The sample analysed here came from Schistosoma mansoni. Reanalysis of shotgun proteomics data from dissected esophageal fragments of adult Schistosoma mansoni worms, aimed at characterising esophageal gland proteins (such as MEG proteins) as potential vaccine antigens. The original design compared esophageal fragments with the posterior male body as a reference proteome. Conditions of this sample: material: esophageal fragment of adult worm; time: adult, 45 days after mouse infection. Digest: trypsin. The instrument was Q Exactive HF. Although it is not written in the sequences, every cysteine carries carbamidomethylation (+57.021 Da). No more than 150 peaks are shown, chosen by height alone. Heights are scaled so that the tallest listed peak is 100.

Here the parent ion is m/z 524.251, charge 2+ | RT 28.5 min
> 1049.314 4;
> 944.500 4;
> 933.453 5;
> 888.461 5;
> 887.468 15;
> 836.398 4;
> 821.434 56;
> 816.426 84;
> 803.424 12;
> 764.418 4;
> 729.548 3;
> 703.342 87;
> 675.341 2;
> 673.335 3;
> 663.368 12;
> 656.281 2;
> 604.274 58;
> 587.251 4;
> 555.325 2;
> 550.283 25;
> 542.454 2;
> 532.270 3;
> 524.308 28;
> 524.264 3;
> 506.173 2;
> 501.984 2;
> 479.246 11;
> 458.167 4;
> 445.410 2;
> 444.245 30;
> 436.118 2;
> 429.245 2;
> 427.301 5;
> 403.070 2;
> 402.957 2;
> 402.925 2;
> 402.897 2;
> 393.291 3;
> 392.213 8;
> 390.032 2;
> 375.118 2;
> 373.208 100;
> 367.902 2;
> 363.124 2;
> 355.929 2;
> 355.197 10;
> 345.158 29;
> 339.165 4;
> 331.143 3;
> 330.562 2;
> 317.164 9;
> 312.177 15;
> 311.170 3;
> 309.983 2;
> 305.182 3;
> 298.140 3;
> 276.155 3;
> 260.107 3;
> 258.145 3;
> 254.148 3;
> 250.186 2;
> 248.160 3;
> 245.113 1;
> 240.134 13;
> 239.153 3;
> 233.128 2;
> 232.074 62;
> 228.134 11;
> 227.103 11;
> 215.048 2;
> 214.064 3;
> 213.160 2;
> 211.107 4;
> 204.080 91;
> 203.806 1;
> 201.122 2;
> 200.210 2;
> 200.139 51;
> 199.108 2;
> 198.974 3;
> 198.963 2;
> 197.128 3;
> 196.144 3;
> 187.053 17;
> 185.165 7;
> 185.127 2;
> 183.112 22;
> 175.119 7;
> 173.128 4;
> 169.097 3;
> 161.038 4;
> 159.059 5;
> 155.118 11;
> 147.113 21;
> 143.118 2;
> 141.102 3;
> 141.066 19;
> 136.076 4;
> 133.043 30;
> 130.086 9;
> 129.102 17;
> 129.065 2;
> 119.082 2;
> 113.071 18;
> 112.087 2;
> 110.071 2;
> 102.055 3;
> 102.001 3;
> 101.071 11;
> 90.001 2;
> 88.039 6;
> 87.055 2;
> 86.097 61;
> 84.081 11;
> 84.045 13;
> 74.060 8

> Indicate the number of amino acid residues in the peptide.
Peptide length = 9 residues.

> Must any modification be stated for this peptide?
No, nothing to report.

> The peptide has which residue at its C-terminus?
It is lysine (K).

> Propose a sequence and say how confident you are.
CAIVCAPEK
Confidence: 0.99
Other contenders: none close

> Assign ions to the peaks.
84.045 is imm E-H2O; 84.081 is imm K-NH3; 86.097 is imm L/I; 102.055 is imm E; 129.102 is y1-H2O+; 130.086 is y1-NH3+; 133.043 is a1+; 141.102 is internal AP-CO; 147.113 is y1+; 169.097 is internal AP; 185.127 is internal AI; 185.165 is internal IV-CO; 199.108 is internal PE-CO; 204.080 is a2+; 213.160 is internal IV; 214.064 is b2-H2O+; 227.103 is internal PE; 232.074 is b2+; 258.145 is y2-H2O+; 260.107 is internal VC; 276.155 is y2+; 298.140 is internal APE; 317.164 is a3+; 331.143 is internal VCA; 345.158 is b3+; 355.197 is y3-H2O+; 373.208 is y3+; 444.245 is y4+; 458.167 is internal CAPE; 587.251 is y5-NH3+; 604.274 is y5+; 703.342 is y6+; 816.426 is y7+; 887.468 is y8+
Further peaks fit a co-eluting peptide: NLGTIASSGTK [z=2] - 228.134 is b2+; 248.160 is y2+; 305.182 is y3+; 392.213 is y4+; 479.246 is y5+; 550.283 is y6+; 663.368 is y7+; 764.418 is y8+; 821.434 is y9+